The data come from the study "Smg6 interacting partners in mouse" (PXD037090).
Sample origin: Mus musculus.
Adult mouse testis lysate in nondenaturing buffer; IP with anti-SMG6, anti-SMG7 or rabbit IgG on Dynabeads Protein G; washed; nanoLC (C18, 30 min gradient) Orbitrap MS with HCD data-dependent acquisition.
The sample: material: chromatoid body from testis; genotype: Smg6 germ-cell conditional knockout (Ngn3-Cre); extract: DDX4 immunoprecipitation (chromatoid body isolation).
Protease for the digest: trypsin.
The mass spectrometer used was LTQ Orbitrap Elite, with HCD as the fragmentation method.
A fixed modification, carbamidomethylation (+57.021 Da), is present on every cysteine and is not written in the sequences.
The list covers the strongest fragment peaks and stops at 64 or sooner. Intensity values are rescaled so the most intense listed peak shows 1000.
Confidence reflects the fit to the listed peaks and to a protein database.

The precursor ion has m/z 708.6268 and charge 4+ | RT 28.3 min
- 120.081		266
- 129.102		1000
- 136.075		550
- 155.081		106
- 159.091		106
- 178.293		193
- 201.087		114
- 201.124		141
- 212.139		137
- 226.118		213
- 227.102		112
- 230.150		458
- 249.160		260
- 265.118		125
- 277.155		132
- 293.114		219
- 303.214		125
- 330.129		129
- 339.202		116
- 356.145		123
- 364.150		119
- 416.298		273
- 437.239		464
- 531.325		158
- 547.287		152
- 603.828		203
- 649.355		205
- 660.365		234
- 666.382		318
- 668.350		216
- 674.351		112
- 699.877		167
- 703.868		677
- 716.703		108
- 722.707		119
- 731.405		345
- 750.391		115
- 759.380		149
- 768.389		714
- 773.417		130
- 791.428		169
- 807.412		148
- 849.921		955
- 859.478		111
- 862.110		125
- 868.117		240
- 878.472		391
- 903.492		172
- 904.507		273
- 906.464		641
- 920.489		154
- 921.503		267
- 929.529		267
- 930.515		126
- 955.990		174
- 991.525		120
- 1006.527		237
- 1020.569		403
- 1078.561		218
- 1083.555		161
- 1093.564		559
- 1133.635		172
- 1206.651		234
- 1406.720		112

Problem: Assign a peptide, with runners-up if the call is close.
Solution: TKPPLEPGTVLYEAELSQFAEDIRK
Est. probability: 0.99

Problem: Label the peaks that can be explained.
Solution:
120.081,immonium F
129.102,y1-H2O
136.075,immonium Y
155.081,int PG
201.087,int EA
201.124,int TV
212.139,b2-H2O
227.102,int EP
230.150,b2
249.160,int LY-CO
265.118,int YE-CO
277.155,int LY
293.114,int YE
303.214,y2
330.129,int EAE
364.150,int YEA
416.298,y3
437.239,int PPLE
531.325,y4
547.287,y9++
603.828,y10++
649.355,b6-NH3
660.365,y5
666.382,b6
668.350,y11++
703.868,y12++
722.707,y19+++
731.405,y6
759.380,y13-H2O++
768.389,y13++
849.921,y14++
868.117,y23+++
878.472,y7
903.492,b9-H2O
906.464,y15++
921.503,b9
955.990,y16++
1006.527,y8
1020.569,b10
1083.555,y19++
1093.564,y9
1206.651,y10
1406.720,y12

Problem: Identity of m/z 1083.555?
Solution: The peak at m/z 1083.555 belongs to y19++, i.e. the last 19 residues (PGTVLYEAELSQFAEDIRK), charge 2+.

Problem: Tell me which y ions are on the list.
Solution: y2, y3, y4, y5, y6, y7, y8, y9, y10, y11, y12, y13, y14, y15, y16, y19 and y23.